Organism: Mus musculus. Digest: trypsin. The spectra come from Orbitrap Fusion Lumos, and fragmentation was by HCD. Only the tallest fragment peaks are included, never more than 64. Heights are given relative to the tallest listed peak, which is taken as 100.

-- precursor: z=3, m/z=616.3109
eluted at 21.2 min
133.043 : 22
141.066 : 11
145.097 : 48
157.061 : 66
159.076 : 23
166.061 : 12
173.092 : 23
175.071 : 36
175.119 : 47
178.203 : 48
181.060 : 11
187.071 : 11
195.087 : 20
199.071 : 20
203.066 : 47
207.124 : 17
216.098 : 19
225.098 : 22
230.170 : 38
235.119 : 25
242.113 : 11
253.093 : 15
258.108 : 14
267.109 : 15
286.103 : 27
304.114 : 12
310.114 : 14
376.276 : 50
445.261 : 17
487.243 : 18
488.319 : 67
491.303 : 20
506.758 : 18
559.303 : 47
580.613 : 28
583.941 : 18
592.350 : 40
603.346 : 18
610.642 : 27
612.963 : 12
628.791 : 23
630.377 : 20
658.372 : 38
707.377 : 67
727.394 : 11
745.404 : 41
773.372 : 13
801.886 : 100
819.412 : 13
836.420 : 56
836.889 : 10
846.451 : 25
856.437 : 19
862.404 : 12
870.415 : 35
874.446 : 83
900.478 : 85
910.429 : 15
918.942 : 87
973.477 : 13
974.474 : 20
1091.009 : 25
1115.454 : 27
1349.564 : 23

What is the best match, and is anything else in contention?
(tmt)-TNNVSEHEDTDK(tmt) [0.99]

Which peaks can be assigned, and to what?
tag ion	230.170
y1	376.276
b2	445.261
y6^2	487.243
y2	491.303
b3	559.303
y3	592.350
a4	630.377
b4	658.372
y4	707.377
b5-H2O	727.394
b5	745.404
y5	836.420
a6	846.451
b6-H2O	856.437
b6	874.446
y6	973.477